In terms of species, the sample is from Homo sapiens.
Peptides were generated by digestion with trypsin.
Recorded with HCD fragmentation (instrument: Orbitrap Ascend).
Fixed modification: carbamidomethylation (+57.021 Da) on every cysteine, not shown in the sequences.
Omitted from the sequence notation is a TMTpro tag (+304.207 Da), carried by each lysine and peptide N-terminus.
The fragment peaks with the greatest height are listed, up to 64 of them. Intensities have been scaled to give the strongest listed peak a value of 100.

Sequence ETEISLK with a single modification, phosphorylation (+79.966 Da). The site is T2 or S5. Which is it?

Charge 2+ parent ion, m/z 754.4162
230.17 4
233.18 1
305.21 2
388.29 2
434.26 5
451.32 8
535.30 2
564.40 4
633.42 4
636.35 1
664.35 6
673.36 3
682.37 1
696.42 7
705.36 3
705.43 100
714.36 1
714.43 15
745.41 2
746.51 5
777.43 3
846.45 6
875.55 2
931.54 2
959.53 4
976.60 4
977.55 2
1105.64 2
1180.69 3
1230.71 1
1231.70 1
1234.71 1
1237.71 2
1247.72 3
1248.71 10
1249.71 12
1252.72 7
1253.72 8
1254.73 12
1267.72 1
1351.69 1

The residue carrying it is S5: ETEIS[Phospho]LK. Fits S5, not T2: b2 at 535.30, b3 at 664.35 and b4 at 777.43.

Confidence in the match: very likely, 95%
Fragment ions: 705.43 parent-H3PO4++, 451.32 y1, 664.35 b3, 846.45 b5-H3PO4, 434.26 b1, 746.51 y4-H3PO4, 633.42 y3-H3PO4, 959.53 b6-H3PO4, 976.60 y6-H3PO4, 564.40 y2, 777.43 b4, 305.21 tag ion, 745.41 parent-H2O++, 535.30 b2, 875.55 y5-H3PO4, 636.35 a3